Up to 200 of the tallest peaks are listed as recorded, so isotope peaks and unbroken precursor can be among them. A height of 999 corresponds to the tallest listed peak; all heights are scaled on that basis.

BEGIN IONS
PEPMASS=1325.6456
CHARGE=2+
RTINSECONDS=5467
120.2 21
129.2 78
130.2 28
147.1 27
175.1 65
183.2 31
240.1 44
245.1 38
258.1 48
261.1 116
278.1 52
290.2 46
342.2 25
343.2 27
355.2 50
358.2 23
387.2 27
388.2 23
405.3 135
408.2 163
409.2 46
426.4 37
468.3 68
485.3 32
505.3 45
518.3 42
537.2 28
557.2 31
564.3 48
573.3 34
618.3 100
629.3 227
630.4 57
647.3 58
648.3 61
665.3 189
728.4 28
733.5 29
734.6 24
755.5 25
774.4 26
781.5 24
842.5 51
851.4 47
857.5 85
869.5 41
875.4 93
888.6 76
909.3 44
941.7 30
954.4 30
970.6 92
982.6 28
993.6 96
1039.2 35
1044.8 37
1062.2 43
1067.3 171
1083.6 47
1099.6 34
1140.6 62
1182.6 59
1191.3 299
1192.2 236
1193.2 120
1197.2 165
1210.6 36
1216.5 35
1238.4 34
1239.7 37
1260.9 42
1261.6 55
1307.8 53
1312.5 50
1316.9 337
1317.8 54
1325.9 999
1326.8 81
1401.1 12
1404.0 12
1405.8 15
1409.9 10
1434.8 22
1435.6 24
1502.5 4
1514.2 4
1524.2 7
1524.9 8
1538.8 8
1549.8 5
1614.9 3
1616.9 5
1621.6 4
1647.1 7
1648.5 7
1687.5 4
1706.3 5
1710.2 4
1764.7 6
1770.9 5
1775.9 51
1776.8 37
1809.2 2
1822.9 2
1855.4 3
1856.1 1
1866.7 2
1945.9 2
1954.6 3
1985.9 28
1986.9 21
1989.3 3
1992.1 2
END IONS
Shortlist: {"EKPYFPIPEDCTFIQNVPLEDR": "99%"}
Mods: none; Elemental formula: C121H180N28O37S; Mass error: -0.7 ppm; Intensity explained: 37%; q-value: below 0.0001; Protein: Heterogeneous nuclear ribonucleoprotein U (Hnrnpu, Q8VEK3); Protein's organism: Mus musculus; Stretches of unproven order: P6-I7, P8-D10, C11-I14, P18-E20
Identified fragments:
immonium F	120.2
y1	175.1
b2-H2O	240.1
b2	258.1
y2	290.2
b3	355.2
b4	518.3
y5	629.3
y5 isotope	630.4
b5-H2O	647.3
b5-NH3	648.3
b5	665.3
y6	728.4
y7	842.5
b7-H2O	857.5
b7	875.4
y15 2+	888.6
b8-H2O	954.4
y8	970.6
y17 2+	993.6
y18 2+	1067.3
y20 2+	1197.2
b10	1216.5
y21 2+	1261.6
p-H2O 2+	1316.9
y12	1434.8
y12 isotope	1435.6
y15	1775.9
y15 isotope	1776.8
y17	1985.9
y17 isotope	1986.9

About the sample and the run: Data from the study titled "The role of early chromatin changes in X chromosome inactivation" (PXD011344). The sample material stems from Mus musculus. Sample conditions: strain: TX1072 female embryonic stem cell line or derived clone; material: embryonic stem cell nuclear extract; extract: anti-FLAG immunoprecipitation, on-bead digest. Digestion of the proteins employed trypsin. The mass spectrometer used was Orbitrap Fusion, with HCD as the fragmentation method. Fragment tolerance: 0.5 m/z.